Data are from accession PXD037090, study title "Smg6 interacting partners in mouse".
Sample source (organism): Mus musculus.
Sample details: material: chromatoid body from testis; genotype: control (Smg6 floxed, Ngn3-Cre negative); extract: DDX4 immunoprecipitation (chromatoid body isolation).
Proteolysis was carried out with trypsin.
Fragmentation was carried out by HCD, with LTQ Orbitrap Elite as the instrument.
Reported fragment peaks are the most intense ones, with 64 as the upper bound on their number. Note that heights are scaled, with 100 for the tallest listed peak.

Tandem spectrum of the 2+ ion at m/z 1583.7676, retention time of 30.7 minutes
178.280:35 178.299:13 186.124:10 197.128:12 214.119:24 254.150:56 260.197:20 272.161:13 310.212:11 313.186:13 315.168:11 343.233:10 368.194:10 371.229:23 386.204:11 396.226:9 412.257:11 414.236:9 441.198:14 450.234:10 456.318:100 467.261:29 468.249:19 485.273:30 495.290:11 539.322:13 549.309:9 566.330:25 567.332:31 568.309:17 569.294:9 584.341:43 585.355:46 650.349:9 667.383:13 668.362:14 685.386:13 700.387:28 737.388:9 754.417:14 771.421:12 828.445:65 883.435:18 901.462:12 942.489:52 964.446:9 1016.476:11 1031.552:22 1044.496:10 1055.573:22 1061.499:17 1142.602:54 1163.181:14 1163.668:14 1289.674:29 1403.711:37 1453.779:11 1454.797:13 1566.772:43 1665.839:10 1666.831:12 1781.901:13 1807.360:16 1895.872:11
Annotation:
260.197 → y2 +IK
456.318 → y4 +PV
585.355 → y5 +E
700.387 → y6 +D
771.421 → y7 +A
828.445 → y8 +G
942.489 → y9 +N
1055.573 → y10 +L
1142.602 → y11 +S
1289.674 → y12 +F
1403.711 → y13 +N
1566.772 → y14 +Y
1665.839 → y15 +V
272.161 → b3 +ATV
371.229 → b4 +V
485.273 → b5 +N
584.341 → b6 +V
685.386 → b7 +T
901.462 → b9 +SE
1061.499 → b10 +C(cam)
254.150 → b3-18
467.261 → b5-18
468.249 → b5-17
566.330 → b6-18
667.383 → b7-18
668.362 → b7-17
754.417 → b8-18
343.233 → a4
186.124 → int. VN-28
197.128 → int. PV
214.119 → int. VN
310.212 → int. PVI
313.186 → int. VVN
315.168 → int. NVT
412.257 → int. VVNV
414.236 → int. TVVN
441.198 → int. PLDD
1666.831 → y15 M+1
Sequence: ATVVNVTSEC(cam)PLDDVYNFSLNGADEPVIK
Confidence: 0.99
Theoretical neutral mass: 3165.5176 Da
Matched intensity: 73%
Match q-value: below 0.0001
From protein: Synaptonemal complex protein 2 (Sycp2, Q9CUU3)
Protein positions: 837-865
Protein's organism: Mus musculus
Precursor neutral mass: 3165.521 Da
Order not shown by the fragments: A1-V3, S8-E9, P11-D14, P26-V27, I28-K29